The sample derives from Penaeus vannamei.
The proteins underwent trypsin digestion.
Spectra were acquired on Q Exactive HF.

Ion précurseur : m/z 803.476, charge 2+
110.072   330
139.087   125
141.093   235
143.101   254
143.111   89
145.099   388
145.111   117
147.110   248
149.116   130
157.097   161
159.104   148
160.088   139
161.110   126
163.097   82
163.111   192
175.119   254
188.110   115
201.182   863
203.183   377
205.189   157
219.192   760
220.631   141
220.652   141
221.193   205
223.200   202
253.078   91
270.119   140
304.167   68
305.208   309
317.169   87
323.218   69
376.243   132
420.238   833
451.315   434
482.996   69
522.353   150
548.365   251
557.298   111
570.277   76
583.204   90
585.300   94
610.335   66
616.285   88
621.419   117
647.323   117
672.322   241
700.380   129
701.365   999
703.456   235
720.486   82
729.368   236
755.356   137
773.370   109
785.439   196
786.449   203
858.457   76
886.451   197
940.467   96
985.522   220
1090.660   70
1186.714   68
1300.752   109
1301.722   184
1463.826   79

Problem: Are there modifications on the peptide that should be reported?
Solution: Yes, this peptide carries an iTRAQ 8-plex tag on the N-terminus and an iTRAQ 8-plex tag on K9.

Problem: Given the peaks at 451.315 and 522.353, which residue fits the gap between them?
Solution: Gap 71.038: alanine (A), residue mass 71.037.

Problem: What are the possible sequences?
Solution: [iTRAQ8plex]-DHDTIVVAK[iTRAQ8plex] (0.99)

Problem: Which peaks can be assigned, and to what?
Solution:
y1 451.315
y2 522.353
y3 621.419
y4 720.486
y8 1186.714
b1 420.238
b2 557.298
b3 672.322
b4 773.370
b5 886.451
b6 985.522
y4-NH3 703.456
b4-H2O 755.356
a5 858.457
immonium H 110.072
whole tag 305.208

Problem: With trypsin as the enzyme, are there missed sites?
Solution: No, none.

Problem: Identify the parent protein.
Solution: Protein disulfide-isomerase (C7M84_022855, A0A423U5I3), residues 447 to 455; number of other genes with the same peptide: 1.

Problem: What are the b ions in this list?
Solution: b1, b2, b3, b4, b5 and b6.